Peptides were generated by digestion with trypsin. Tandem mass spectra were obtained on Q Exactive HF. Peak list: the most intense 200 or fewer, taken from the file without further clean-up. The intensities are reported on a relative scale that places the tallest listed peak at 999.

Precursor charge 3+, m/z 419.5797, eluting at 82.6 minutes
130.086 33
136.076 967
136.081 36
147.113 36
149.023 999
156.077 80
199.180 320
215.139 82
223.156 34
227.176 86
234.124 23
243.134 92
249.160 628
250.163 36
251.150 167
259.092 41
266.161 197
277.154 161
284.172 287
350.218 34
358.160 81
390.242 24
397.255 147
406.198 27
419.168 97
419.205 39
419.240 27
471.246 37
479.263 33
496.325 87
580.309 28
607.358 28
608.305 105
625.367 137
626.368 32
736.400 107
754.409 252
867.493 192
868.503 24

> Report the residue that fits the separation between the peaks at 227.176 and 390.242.
The gap comes to 163.066. The residue that fits is tyrosine (Y), residue mass 163.063.

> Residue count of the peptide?
Residues: 10.

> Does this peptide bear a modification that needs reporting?
No.

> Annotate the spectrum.
y(1)-17 = 130.086 | imm(Y) = 136.076 | y(1) = 147.113 | a(2) = 199.180 | internal-LE-28 = 215.139 | internal-LH-28 = 223.156 | b(2) = 227.176 | internal-LE = 243.134 | internal-LY-28 = 249.160 | internal-LY-28 isotope = 250.163 | internal-LH = 251.150 | internal-EE = 259.092 | y(2)-18 = 266.161 | internal-LY = 277.154 | y(2) = 284.172 | internal-VLH = 350.218 | internal-EEV = 358.160 | b(3) = 390.242 | y(3) = 397.255 | internal-YLE = 406.198 | internal-LEEV = 471.246 | internal-EVLH = 479.263 | y(4) = 496.325 | y(5)-18 = 607.358 | y(5) = 625.367 | y(5) isotope = 626.368 | y(6)-18 = 736.400 | y(6) = 754.409 | y(7) = 867.493 | y(7) isotope = 868.503

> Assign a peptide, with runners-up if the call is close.
- LLYLEEVLHK	confident, 99%

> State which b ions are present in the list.
b2 and b3.

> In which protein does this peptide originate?
Chaperone protein clpB 2 (KK1_019326, A0A151TCE6), residues 643 to 652.